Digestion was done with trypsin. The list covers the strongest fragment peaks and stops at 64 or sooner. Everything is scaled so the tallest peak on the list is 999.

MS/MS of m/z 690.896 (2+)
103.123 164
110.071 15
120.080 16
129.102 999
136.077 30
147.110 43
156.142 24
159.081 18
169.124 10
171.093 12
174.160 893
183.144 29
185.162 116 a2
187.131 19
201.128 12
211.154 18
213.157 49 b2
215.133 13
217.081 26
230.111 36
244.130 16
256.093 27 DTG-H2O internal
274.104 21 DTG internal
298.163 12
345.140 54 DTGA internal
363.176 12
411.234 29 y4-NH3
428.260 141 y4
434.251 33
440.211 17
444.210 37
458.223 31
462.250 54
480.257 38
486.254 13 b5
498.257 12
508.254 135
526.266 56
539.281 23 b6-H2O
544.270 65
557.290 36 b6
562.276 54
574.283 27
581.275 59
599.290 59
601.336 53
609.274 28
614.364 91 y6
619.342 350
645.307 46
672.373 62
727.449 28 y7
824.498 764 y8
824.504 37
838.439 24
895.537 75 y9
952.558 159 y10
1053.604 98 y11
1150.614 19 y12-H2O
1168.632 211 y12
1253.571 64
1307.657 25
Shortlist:
1. VLDTGAPISVPVGR (confidence 99%)
Theoretical neutral mass: 1379.7773 Da | Matched intensity: 34% | Observed mass: 1379.777 Da | Order not fixed by the main ion series: V1-L2, S9-V10, P11-R14